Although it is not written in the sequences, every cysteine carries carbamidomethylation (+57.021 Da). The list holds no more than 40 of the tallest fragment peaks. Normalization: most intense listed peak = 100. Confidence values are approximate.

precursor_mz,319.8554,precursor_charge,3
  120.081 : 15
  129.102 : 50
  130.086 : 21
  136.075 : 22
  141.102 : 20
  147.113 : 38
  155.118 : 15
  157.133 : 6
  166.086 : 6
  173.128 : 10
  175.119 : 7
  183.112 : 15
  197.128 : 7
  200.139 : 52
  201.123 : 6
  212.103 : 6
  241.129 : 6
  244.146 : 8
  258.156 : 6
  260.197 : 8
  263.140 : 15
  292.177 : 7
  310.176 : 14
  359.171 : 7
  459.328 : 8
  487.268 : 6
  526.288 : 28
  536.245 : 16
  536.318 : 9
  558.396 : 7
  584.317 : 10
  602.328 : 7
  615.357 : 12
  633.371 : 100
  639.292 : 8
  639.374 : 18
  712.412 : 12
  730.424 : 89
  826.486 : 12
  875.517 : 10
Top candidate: NLPPNFKK, 99%
Modifications: none
Molecular formula: C45H72N12O11
Theoretical neutral mass: 956.5444 Da
Neutral mass: 956.544 Da
Ions assigned: 120.081 (F immonium), 129.102 (y1-H2O), 130.086 (y1-NH3), 147.113 (y1), 200.139 (a2), 212.103 (internal PN), 244.146 (y6+++), 359.171 (internal PNF), 487.268 (internal PNFK), 536.318 (y4), 584.317 (internal PPNFK), 633.371 (y5), 730.424 (y6), 826.486 (y7-NH3)

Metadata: Source species: Nicotiana benthamiana. The sample: material: leaf nuclear fractions and isolated Cajal bodies; extract: fluorescence-activated sorted nuclei and particles, crosslink reversed; method: label-free, Orbitrap Exploris 480, top20 HCD; pooled peak list. Proteins were proteolysed with trypsin. Where isotope peaks gave a fragment's charge, it was converted to its singly charged m/z.